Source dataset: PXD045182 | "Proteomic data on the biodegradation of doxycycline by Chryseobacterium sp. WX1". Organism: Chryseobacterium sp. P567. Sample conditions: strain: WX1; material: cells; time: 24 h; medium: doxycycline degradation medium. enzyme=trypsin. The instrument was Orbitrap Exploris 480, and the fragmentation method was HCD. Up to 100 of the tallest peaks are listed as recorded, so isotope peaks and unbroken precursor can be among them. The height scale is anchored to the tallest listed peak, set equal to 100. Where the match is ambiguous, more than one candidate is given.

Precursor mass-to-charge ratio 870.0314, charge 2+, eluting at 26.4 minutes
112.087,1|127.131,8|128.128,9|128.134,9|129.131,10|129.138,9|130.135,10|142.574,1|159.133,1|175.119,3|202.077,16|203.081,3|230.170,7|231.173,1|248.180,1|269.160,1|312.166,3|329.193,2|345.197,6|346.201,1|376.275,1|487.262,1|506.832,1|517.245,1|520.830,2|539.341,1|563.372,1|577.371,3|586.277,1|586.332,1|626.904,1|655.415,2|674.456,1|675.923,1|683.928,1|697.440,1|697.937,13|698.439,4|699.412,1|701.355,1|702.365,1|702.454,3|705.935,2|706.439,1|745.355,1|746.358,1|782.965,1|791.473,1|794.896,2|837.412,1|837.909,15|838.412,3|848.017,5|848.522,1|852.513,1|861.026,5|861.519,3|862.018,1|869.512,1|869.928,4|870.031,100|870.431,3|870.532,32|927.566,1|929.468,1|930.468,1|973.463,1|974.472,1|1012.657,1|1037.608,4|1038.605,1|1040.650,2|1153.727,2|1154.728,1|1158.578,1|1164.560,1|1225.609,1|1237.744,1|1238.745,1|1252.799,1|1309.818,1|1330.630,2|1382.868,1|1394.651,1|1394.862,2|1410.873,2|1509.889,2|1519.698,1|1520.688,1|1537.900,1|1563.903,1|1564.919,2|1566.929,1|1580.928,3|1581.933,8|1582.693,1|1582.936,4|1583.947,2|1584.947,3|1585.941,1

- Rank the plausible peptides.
  (+229.16)-DK(+229.16)PQIIVGTPGR
Certainty: confident

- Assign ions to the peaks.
  112.09 is imm(R-17) | 127.13 is reporter ion | 128.13 is reporter ion | 128.13 is reporter ion | 129.13 is reporter ion | 129.14 is reporter ion | 130.14 is reporter ion | 175.12 is y1 | 230.17 is tag ion | 231.17 is tag ion isotope | 312.17 is y3-17 | 329.19 is y3 | 345.20 is b1 | 346.20 is b1 isotope | 487.26 is y5 | 577.37 is b6^2 | 586.33 is y6 | 626.90 is b7^2 | 655.42 is b8^2 | 674.46 is a2 | 697.94 is y11^2 | 698.44 is y11^2 isotope | 699.41 is y7 | 702.45 is b2 | 705.94 is b9^2 | 706.44 is b9^2 isotope | 861.03 is precursor-18^2 | 870.03 is precursor^2 | 870.53 is precursor^2 isotope | 927.57 is b4 | 1012.66 is a5 | 1037.61 is y10 | 1038.61 is y10 isotope | 1040.65 is b5 | 1153.73 is b6 | 1154.73 is b6 isotope | 1252.80 is b7 | 1309.82 is b8 | 1382.87 is a9 | 1394.86 is y11 | 1410.87 is b9

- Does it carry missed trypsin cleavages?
  Zero missed sites.

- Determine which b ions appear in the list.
  b1, b2, b4, b5, b6, b7, b8 and b9.

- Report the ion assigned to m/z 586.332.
  m/z 586.332 corresponds to y6, i.e. the last 6 residues (VGTPGR), charge 1+.

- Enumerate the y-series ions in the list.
  y1, y3, y5, y6, y7, y10 and y11.